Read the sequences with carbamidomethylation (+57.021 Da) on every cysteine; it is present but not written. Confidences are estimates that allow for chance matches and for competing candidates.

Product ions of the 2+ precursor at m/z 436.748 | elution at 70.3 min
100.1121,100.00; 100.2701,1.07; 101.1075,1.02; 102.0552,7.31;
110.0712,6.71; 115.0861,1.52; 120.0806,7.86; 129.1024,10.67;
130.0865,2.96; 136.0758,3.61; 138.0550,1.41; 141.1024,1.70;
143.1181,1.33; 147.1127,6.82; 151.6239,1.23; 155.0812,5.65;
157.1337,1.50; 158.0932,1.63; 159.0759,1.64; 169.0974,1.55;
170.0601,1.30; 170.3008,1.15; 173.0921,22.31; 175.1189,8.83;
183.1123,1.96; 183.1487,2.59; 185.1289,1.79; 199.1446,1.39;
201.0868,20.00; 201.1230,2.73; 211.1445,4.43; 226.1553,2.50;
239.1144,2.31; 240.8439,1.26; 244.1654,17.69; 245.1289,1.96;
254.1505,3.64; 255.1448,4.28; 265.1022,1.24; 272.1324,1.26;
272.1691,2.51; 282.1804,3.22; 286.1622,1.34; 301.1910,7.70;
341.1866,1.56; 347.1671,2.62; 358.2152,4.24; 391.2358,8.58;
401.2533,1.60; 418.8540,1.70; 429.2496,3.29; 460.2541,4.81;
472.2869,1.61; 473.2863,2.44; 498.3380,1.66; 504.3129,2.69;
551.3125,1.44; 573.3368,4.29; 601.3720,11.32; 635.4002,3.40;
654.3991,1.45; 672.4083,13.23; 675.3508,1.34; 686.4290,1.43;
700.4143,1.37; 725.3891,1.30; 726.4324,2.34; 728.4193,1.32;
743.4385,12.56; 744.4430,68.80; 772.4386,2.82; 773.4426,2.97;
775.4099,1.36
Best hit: AEAPIFPK
Confidence: very strong, 99%
Formula: C42H65N9O11
Matched intensity: 34%
Marked peaks: 101.1075 is immonium K, 102.0552 is immonium E, 120.0806 is immonium F, 129.1024 is y1-H2O, 130.0865 is y1-NH3, 147.1127 is y1, 173.0921 is a2, 201.0868 is b2, 226.1553 is y2-H2O, 244.1654 is y2, 282.1804 is int(API), 301.1910 is y5(2+), 358.2152 is int(PIF), 391.2358 is y3, 429.2496 is int(APIF), 504.3129 is y4, 601.3720 is y5, 672.4083 is y6

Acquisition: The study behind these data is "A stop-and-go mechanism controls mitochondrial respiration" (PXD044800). Sample source (organism): Saccharomyces cerevisiae. Recorded for this sample: material: mitochondria. The protease here was trypsin. Acquired on Orbitrap Exploris 480.